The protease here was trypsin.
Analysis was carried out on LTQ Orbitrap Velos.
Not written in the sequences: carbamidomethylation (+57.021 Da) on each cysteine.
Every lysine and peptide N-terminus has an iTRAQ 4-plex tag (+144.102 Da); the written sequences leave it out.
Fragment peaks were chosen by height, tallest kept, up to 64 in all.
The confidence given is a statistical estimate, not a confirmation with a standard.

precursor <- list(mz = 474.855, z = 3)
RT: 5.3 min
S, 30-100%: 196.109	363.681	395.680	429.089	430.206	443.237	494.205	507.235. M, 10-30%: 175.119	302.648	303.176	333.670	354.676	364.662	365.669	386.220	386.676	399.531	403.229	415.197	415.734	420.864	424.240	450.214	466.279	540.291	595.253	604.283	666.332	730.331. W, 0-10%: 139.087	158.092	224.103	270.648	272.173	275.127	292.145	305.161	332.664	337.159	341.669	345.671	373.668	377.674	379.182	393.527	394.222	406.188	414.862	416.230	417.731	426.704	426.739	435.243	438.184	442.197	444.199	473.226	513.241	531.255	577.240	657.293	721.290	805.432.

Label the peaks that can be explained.
| m/z | ion |
|---|---|
| 158.092 | y1-NH3 |
| 175.119 | y1 |
| 270.648 | y5-CH4SO 2+ |
| 292.145 | b1 |
| 302.648 | y5 2+ |
| 303.176 | y2 |
| 337.159 | y6-H3PO4 2+ |
| 365.669 | y7-H3PO4 2+ |
| 386.220 | y3-CH4SO |
| 430.206 | b3-CH4SO |
| 442.197 | precursor-H3PO4 3+ |
| 443.237 | y4-CH4SO |
| 450.214 | y3 |
| 494.205 | b3 |
| 507.235 | y4 |
| 531.255 | b4-CH4SO |
| 540.291 | y5-CH4SO |
| 577.240 | b4-H2O |
| 595.253 | b4 |
| 604.283 | y5 |
| 721.290 | b6-H3PO4 |
| 730.331 | y7-H3PO4 |

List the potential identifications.
M[Oxidation]SDTGS[Phospho]PGM[Oxidation]QR
Certainty: 0.99

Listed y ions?
y1, y2, y3, y4 and y5.

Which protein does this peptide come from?
Kinesin-like protein KIF1B (KIF1B, O60333), residues 1449 to 1459.

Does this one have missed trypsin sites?
Count: 0.